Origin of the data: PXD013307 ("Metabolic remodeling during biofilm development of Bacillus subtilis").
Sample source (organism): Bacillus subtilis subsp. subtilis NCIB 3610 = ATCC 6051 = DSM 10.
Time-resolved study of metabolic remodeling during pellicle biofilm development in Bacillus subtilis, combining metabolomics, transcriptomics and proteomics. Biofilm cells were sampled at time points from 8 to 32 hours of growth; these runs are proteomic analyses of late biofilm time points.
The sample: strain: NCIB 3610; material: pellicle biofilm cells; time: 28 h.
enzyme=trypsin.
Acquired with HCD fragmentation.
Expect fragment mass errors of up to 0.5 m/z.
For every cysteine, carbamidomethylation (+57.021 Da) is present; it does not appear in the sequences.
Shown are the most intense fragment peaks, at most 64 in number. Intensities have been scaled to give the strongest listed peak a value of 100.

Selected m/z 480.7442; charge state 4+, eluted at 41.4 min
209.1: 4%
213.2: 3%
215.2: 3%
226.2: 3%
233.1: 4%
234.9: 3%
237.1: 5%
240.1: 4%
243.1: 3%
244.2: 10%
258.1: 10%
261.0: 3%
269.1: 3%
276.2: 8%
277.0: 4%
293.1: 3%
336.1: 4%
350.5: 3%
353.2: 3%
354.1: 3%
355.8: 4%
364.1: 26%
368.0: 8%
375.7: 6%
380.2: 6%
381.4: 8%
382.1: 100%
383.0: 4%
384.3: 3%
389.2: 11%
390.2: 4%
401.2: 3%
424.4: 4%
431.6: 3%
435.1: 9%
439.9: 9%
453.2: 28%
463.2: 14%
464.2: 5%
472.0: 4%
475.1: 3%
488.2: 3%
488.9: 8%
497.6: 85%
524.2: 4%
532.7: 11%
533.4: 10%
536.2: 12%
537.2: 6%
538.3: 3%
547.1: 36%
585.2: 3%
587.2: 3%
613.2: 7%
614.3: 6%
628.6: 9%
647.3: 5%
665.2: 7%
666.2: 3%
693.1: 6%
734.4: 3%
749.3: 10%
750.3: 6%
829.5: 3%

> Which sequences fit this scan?
ERDLVHQDVYEFLEK - confident

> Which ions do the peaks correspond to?
276.2 (y(2)); 389.2 (y(3)); 390.2 (y(3) 13C); 401.2 (b(3)); 439.9 (b(7)++); 497.6 (b(8)++); 536.2 (y(4)); 537.2 (y(4) 13C); 547.1 (b(9)++); 613.2 (b(5)); 628.6 (b(10)++); 665.2 (y(5)); 666.2 (y(5) 13C)

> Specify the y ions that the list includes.
y2, y3, y4 and y5.